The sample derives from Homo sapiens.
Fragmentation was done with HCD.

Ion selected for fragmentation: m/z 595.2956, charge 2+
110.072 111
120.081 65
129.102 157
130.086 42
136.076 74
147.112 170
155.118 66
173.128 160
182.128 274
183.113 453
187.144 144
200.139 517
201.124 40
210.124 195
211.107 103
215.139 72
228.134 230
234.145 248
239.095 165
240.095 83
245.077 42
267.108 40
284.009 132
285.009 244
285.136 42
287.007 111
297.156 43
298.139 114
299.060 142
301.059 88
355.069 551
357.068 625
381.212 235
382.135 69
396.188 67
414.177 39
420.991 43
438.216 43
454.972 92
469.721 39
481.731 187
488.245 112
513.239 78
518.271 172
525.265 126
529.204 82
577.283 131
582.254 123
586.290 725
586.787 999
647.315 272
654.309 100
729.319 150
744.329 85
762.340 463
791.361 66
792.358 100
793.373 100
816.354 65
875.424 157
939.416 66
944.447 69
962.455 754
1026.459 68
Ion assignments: 147.11 [y1 +K], 234.15 [y2 +S], 381.21 [y3 +F], 518.27 [y4 +H], 647.32 [y5 +E], 762.34 [y6 +D], 875.42 [y7 +L], 438.22 [y7++], 962.46 [y8 +S], 481.73 [y8++], 228.13 [b2 +QV], 129.10 [y1-H2O], 130.09 [y1-NH3], 744.33 [y6-H2O], 944.45 [y8-H2O], 210.12 [b2-H2O], 211.11 [b2-NH3], 297.16 [b3-H2O], 298.14 [b3-NH3], 525.27 [b5-H2O], 654.31 [b6-H2O], 791.36 [b7-H2O], 792.36 [b7-NH3], 396.19 [b7-H2O++], 939.42 [b8-NH3], 469.72 [b8-H2O++], 1026.46 [b9-NH3], 513.24 [b9-H2O++], 200.14 [a2], 586.29 [parent-H2O++], 586.79 [parent-NH3++], 173.13 [int. SL-CO], 183.11 [int. SL-H2O], 201.12 [int. SL], 245.08 [int. DE], 267.11 [int. EH], 285.14 [int. HF], 382.14 [int. DEH], 414.18 [int. EHF], 529.20 [int. DEHF], 110.07 [H immonium], 120.08 [F immonium]
Peptide matches:
1. QVSLDEHFSK (confidence 99%)
Mods: none
Precursor error: -0.7 ppm
Explained intensity: 69%
Source protein: E3 ubiquitin-protein ligase UBR4 (UBR4, Q5T4S7)
Species: Homo sapiens
Measured neutral mass: 1188.577 Da
Stretches of unproven order: Q1-V2